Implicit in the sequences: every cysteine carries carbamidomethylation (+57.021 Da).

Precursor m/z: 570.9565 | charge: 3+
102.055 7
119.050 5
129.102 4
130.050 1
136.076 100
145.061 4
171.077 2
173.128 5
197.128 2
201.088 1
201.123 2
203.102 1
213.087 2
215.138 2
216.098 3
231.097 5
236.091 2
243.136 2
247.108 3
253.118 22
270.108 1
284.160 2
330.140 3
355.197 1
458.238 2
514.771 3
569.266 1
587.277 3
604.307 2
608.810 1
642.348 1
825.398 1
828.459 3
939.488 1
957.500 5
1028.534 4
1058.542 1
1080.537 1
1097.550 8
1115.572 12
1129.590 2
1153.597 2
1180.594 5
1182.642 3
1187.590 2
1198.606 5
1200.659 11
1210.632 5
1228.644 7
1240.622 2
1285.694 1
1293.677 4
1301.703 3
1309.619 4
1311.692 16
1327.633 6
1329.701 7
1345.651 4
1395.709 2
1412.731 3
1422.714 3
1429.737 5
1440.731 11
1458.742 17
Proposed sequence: SGANKEKLEASITEYA
Confidence: 99%
Mods: none
Chemical formula: C73H119N19O28
Monoisotopic mass: 1709.8472 Da
Precursor mass error: +0.3 ppm
Bonds covered: 12 of 15
Taxon: Mus musculus
Identified fragments: 253.118 = y2; 145.061 = b2; 216.098 = b3; 330.140 = b4; 458.238 = b5; 587.277 = b6; 828.459 = b8; 957.500 = b9; 1028.534 = b10; 514.771 = b10^2; 1115.572 = b11; 1228.644 = b12; 1329.701 = b13; 1458.742 = b14; 569.266 = b6-H2O; 939.488 = b9-H2O; 1097.550 = b11-H2O; 1210.632 = b12-H2O; 1311.692 = b13-H2O; 1440.731 = b14-H2O; 1200.659 = a12; 1301.703 = a13; 173.128 = internal-SI-CO; 197.128 = internal-IT-H2O; 201.088 = internal-EA; 201.123 = internal-SI; 203.102 = internal-TE-CO; 213.087 = internal-TE-H2O; 215.138 = internal-IT; 231.097 = internal-TE; 243.136 = internal-LE; 102.055 = imm(E); 136.076 = imm(Y)

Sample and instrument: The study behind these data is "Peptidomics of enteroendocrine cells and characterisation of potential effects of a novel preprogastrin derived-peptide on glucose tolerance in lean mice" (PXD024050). Material from Mus musculus was analysed. A protease was not used on the sample before the peptides were measured. The instrument used was Q Exactive.